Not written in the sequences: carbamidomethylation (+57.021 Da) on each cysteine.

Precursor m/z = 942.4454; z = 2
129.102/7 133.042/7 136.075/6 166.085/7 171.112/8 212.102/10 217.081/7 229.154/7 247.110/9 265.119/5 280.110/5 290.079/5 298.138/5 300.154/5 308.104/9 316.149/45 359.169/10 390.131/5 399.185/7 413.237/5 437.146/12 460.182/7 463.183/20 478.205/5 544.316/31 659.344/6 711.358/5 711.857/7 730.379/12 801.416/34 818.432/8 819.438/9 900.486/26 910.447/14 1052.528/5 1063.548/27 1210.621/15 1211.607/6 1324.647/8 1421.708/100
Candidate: TDVM(+15.99)PNFYVAADGLQAR (probable)
Molecular formula: C82H126N22O27S | Monoisotopic mass: 1882.8883 Da | Precursor error: -6.4 ppm | Share of listed intensity explained: 78% | Cleavages seen: 11 of 16 | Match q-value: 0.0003 | Order taken from the database: T1-D2, G13-R17
Fragment annotation:
- 544.316: y5
- 659.344: y6
- 730.379: y7
- 801.416: y8
- 900.486: y9
- 1063.548: y10
- 1210.621: y11
- 1324.647: y12
- 1421.708: y13
- 711.358: y13(2+)
- 217.081: b2
- 316.149: b3
- 463.183: b4
- 298.138: b3-18
- 399.185: b4-64
- 910.447: precursor-64(2+)
- 171.112: int(VA)
- 212.102: int(PN)
- 247.110: int(VM(+15.99))
- 359.169: int(PNF)
- 136.075: imm. Y
- 711.857: y13(2+) iso1

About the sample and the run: Species: Actinia fragacea. Experimental condition: extract: SDT buffer protein extract, trypsin digest. Cleaved with trypsin. Instrument used: Q Exactive HF.